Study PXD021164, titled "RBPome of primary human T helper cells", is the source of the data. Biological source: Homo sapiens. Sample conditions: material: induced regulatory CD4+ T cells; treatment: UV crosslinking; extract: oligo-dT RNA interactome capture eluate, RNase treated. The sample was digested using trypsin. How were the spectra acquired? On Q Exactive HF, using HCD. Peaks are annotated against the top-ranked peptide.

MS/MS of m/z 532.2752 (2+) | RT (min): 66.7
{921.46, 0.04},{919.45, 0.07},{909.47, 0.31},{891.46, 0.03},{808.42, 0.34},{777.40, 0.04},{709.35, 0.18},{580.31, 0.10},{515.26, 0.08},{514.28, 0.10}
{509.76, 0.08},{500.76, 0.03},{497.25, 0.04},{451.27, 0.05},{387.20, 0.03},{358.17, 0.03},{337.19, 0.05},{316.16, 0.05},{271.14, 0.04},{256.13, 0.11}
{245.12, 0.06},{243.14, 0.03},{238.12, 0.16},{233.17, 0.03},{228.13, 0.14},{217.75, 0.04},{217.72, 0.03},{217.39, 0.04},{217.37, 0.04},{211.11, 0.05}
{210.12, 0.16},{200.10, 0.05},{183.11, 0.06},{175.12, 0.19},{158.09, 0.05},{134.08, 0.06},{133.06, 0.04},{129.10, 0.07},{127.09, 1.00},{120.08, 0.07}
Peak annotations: 175.12 is y1+, 451.27 is y3+, 580.31 is y4+, 709.35 is y5+, 808.42 is y6+, 909.47 is y7+, 256.13 is b2+, 158.09 is y1-NH3+, 891.46 is y7-H2O+, 238.12 is b2-H2O+, 337.19 is b3-H2O+, 127.09 is a1+, 228.13 is a2+
Proposed peptides:
1) [Carbamidomethyl]-PTVEELYR [0.80]